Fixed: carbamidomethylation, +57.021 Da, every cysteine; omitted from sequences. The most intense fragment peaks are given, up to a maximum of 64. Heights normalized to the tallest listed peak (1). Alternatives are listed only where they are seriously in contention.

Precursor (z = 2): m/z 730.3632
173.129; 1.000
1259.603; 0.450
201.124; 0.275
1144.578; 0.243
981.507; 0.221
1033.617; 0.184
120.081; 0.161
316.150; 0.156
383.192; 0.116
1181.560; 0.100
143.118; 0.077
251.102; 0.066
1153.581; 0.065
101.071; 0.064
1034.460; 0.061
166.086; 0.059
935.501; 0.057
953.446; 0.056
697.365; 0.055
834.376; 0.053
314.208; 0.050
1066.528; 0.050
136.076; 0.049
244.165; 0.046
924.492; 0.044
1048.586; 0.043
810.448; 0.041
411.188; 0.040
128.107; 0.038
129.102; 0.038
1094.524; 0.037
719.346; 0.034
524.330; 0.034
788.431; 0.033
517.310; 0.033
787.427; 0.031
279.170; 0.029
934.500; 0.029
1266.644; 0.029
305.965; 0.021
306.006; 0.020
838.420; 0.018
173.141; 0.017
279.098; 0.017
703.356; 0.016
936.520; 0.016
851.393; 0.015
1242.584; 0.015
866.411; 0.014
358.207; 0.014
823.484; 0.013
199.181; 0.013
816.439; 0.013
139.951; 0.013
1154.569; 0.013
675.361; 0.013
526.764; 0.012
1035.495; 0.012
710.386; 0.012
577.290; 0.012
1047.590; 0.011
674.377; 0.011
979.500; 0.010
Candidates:
1. TVDYGNIRDFIF 99%
Mods: none; Chemical formula: C68H98N16O20; Monoisotopic mass: 1458.7143 Da; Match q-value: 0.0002; Source protein: Staygreen protein domain-containing protein (CD630_36130, Q181L4); Residues: 139-150; Species: Clostridioides difficile; Precursor neutral mass: 1458.712 Da; Order not fixed by the main ion series: T1-V2, R8-F10
Fragment ions: 173.13: a2, 1259.60: y10, 201.12: b2, 1144.58: y9, 981.51: y8, 120.08: immonium F, 316.15: b3, 1181.56: b10, 251.10: internal DY-CO, 166.09: y1, 697.37: y5, 136.08: immonium Y, 924.49: y7, 810.45: y6, 279.17: y2, 279.10: internal DY, 1242.58: y10-NH3

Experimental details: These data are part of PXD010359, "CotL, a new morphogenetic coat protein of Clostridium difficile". Origin (species): Clostridioides difficile 630. Sample conditions: strain: 630; material: spores; extract: total spore proteins, urea 8 M. The proteins had been digested by trypsin. Fragmentation: HCD; instrument: Q Exactive HF.